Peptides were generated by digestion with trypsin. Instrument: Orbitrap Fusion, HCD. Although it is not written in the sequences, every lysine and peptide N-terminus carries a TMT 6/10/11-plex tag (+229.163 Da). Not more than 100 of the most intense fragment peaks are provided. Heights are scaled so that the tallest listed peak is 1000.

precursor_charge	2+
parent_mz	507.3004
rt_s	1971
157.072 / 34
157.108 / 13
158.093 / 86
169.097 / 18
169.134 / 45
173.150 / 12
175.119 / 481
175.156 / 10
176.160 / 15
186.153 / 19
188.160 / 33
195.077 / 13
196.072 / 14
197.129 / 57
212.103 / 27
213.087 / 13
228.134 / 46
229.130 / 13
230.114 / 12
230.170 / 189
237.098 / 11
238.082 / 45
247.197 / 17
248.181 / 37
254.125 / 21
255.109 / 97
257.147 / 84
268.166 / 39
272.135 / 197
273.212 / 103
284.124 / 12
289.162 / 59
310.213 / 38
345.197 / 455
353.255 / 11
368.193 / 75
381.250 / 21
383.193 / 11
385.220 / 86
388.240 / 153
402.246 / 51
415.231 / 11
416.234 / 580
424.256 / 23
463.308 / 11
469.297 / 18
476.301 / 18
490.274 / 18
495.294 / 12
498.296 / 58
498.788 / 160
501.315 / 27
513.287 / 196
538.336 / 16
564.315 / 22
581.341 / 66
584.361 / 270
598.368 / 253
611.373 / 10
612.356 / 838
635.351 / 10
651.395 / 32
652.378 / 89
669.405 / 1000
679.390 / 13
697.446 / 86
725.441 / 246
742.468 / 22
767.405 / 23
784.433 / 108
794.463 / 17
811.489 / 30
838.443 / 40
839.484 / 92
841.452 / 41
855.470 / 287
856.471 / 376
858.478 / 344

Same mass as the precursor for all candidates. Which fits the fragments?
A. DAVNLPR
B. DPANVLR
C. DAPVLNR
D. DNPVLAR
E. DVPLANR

DAPVLNR, choice C. Totals of matched b and y ions: 6 for A, 6 for B, 12 for C, 4 for D and 6 for E.

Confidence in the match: near certain, 99%
Fragment assignments:
- y1-H2O, 157.108
- y1-NH3, 158.093
- internal AP, 169.097
- internal PV-CO, 169.134
- y1, 175.119
- internal PV, 197.129
- internal LN, 228.134
- whole tag, 230.170
- internal APV, 268.166
- y2-NH3, 272.135
- y2, 289.162
- internal PVL, 310.213
- b1, 345.197
- internal APVL, 381.250
- y3-NH3, 385.220
- a2, 388.240
- y3, 402.246
- b2, 416.234
- internal PVLN, 424.256
- parent-H2O(2+), 498.296
- parent-NH3(2+), 498.788
- y4, 501.315
- b3, 513.287
- y5-NH3, 581.341
- a4, 584.361
- y5, 598.368
- b4, 612.356
- y6-NH3, 652.378
- y6, 669.405
- a5, 697.446
- b5, 725.441
- a6, 811.489
- b6, 839.484